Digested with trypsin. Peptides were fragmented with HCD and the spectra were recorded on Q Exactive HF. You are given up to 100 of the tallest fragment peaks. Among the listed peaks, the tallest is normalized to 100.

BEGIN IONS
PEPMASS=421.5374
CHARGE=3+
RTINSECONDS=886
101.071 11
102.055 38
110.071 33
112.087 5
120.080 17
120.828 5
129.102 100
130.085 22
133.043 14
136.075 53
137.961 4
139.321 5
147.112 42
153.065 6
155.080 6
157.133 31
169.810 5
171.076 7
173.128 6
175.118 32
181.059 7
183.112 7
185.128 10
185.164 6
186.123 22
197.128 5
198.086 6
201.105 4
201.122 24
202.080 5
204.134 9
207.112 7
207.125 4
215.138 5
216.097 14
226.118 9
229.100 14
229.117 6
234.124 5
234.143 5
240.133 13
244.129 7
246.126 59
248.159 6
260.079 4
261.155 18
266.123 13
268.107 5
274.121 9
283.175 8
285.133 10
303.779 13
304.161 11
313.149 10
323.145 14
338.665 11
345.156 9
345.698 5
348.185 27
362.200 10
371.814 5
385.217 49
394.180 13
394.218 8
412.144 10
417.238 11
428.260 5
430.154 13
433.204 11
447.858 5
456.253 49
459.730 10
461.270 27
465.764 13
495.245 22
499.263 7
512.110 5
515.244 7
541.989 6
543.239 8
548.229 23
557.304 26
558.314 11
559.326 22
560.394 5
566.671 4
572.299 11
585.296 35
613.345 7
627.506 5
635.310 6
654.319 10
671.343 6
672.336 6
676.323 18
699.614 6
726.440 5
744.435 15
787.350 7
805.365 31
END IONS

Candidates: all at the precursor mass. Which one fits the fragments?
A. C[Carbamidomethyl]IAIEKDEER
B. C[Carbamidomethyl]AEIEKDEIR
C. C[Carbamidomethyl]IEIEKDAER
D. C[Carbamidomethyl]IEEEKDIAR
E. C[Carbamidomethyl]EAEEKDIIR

Option A: C[Carbamidomethyl]IAIEKDEER. In terms of matched b and y ions, the counts are 11 for A, 2 for B, 4 for C, 3 for D and 1 for E.

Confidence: very strong, 99%
Fragment annotation: 175.118 is y1 | 304.161 is y2 | 433.204 is y3 | 548.229 is y4 | 676.323 is y5 | 338.665 is y5++ | 805.365 is y6 | 459.730 is y7++ | 495.245 is y8++ | 274.121 is b2 | 345.156 is b3 | 787.350 is y6-H2O | 394.180 is y6-H2O++ | 133.043 is a1 | 246.126 is a2 | 102.055 is Imm-E | 112.087 is Imm-R-NH3